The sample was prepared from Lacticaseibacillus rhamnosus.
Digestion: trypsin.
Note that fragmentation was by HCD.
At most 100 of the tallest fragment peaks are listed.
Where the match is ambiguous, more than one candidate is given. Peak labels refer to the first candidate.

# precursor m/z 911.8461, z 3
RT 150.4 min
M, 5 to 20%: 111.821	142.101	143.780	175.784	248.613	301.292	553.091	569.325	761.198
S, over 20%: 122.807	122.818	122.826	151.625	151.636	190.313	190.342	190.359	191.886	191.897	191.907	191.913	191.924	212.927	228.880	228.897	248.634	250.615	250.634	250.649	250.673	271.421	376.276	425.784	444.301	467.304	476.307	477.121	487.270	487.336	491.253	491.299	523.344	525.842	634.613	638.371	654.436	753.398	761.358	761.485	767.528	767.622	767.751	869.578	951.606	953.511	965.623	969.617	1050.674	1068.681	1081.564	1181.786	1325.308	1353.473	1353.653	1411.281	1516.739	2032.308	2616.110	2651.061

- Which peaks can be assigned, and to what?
  y1 at 376.28 | y2 at 523.34 | y3 at 638.37 | y4 at 753.40 | y6 at 953.51 | y7 at 1081.56 | b2 at 444.30 | b4 at 654.44 | b5 at 767.53 | b7 at 969.62 | b8 at 1068.68 | b9 at 1181.79 | b7-H2O at 951.61 | b8-H2O at 1050.67

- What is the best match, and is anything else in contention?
  [TMT6plex]-LTPIITTVLDNNQQSIDDFK[TMT6plex] (very strong)

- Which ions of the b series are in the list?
  b2, b4, b5, b7, b8 and b9.

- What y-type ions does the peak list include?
  y1, y2, y3, y4, y6 and y7.

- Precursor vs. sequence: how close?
  m/z calculated: 911.8407. Resulting error: +5.9 ppm.

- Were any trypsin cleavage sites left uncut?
  Zero.